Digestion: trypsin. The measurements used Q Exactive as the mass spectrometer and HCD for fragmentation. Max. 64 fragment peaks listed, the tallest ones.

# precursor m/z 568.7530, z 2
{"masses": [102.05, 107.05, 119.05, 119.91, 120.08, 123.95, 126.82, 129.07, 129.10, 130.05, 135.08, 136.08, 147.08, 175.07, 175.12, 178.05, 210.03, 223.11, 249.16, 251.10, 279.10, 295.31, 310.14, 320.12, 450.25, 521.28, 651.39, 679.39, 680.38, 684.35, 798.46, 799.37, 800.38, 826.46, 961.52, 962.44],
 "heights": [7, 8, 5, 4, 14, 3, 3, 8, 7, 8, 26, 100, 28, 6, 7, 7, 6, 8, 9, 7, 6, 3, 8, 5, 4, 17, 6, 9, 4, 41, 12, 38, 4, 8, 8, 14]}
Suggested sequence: SSYDYAQFR
Assignment confidence: 99%
Also possible: none
Modified residues: none
Matched intensity: 66%
Cleavages seen: 6 of 8
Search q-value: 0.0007
Measured neutral mass: 1135.491 Da
Order not fixed by the main ion series: Q7-F8
Peak annotations: 120.08 -> immonium F; 136.08 -> immonium Y; 147.08 -> a2; 175.07 -> b2; 175.12 -> y1; 223.11 -> internal-SY-CO; 251.10 -> internal-SY; 279.10 -> internal-YD; 310.14 -> a3; 320.12 -> b3-H2O; 450.25 -> y3; 521.28 -> y4; 684.35 -> y5; 799.37 -> y6; 962.44 -> y7